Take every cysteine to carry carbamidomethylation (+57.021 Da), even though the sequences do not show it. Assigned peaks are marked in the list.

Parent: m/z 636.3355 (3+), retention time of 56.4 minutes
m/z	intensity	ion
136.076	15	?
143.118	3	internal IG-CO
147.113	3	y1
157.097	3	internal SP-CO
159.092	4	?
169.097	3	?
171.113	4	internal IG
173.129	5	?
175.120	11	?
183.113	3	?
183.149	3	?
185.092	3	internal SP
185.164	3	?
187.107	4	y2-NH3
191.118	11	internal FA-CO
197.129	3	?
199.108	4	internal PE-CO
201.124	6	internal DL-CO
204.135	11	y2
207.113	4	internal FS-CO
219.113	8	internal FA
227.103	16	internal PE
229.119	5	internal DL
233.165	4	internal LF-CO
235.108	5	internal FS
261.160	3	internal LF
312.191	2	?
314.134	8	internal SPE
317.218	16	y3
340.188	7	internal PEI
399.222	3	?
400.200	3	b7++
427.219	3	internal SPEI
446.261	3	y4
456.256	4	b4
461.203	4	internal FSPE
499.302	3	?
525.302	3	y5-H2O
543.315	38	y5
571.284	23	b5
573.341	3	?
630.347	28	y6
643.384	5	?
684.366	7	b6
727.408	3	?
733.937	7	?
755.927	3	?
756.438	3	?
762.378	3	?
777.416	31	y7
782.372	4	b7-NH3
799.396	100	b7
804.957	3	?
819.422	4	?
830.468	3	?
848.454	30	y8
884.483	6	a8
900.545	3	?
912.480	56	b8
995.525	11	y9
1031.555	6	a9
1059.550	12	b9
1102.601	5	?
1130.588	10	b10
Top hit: RIGEDLDLFAFSPEIGK (99%)
Error: +0.5 ppm | Share of listed intensity explained: 83% | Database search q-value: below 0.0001 | Protein match: Threonine--tRNA ligase (thrS, Q0RTX6) | Location: 265-281 | Observed mass: 1905.985 Da | Order not shown by the fragments: R1-E4

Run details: The sample originates from Frankia alni ACN14a. Sample conditions: strain: ACN14a. The sample was digested using trypsin. Run on Q Exactive.